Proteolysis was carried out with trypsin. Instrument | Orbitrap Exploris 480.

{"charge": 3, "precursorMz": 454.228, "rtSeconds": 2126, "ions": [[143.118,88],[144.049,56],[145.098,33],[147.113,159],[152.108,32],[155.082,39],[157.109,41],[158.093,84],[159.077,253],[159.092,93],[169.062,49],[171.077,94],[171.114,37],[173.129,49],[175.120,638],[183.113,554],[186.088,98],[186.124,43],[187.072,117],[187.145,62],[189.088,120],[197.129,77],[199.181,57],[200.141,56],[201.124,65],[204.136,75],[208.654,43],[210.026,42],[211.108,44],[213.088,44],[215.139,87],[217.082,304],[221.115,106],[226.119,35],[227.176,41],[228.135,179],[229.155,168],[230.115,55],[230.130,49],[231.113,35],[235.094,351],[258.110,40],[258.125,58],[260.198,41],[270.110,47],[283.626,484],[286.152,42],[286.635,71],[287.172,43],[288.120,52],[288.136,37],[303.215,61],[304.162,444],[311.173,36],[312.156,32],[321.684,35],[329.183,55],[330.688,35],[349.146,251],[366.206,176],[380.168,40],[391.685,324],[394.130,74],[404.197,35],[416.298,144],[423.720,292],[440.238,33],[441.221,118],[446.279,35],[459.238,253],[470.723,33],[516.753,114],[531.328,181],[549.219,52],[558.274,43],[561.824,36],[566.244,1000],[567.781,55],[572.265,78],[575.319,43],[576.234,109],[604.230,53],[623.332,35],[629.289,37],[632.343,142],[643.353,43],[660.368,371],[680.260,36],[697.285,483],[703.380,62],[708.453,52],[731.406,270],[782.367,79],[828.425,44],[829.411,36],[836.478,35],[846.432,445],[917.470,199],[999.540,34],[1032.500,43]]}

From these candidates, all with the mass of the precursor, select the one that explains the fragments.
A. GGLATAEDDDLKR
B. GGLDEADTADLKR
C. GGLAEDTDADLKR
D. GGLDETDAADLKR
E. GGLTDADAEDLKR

E, namely GGLTDADAEDLKR.

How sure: near certain
Peaks accounted for: 175.12 = y1; 303.22 = y2; 416.30 = y3; 208.65 = y3 2+; 531.33 = y4; 660.37 = y5; 330.69 = y5 2+; 731.41 = y6; 366.21 = y6 2+; 846.43 = y7; 423.72 = y7 2+; 917.47 = y8; 459.24 = y8 2+; 1032.50 = y9; 516.75 = y9 2+; 228.14 = b3; 329.18 = b4; 157.11 = y1-H2O; 158.09 = y1-NH3; 321.68 = y5-H2O 2+; 828.43 = y7-H2O; 829.41 = y7-NH3; 558.27 = y10-H2O 2+; 311.17 = b4-H2O; 200.14 = a3; 258.11 = internal ADA; 270.11 = internal TDA-H2O; 288.12 = internal TDA